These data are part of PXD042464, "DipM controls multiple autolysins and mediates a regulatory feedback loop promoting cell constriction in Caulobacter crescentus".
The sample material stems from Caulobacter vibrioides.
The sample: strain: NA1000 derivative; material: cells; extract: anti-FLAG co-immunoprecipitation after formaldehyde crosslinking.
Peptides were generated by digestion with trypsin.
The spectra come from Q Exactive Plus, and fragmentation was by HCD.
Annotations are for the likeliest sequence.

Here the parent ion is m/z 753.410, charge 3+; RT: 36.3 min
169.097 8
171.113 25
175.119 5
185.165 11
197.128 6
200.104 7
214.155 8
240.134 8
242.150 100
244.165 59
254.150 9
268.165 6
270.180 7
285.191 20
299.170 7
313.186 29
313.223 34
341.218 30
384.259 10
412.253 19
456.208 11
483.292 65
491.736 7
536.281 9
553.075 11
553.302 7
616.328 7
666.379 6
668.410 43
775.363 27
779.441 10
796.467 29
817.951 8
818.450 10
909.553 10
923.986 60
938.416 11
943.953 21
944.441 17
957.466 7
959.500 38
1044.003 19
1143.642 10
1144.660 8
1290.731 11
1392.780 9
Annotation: 242.150 [b3+], 483.292 [y5+], 923.986 [y17++], 244.165 [y2+], 668.410 [y7+], 959.500 [y18++], 313.223 [a4+], 341.218 [b4+], 796.467 [y8+], 171.113 [int. GL], 412.253 [b5+], 1290.731 [y12+], 456.208 [int. PDDK], 384.259 [a5+], 909.553 [y9+], 779.441 [y8-NH3+], 818.450 [y15++ isotope], 1143.642 [y11+], 169.097 [int. AP], 240.134 [int. PAA], 214.155 [a3+], 817.951 [y15++], 270.180 [int. GLV], 299.170 [int. IQG], 268.165 [int. VAP]
Likeliest peptide: AGLVAPDDKTFAYIQGKPAAPK
Match probability: 0.99
Modifications: none
Formula: C104H164N26O30
Matched intensity: 71%
Source protein: 3-isopropylmalate dehydratase large subunit (leuC, B8GY66)
Species: Caulobacter vibrioides
Order taken from the database: A1-L3, P6-D7, D8-T10, A12-Y13, G16-K17, P18-A20, P21-K22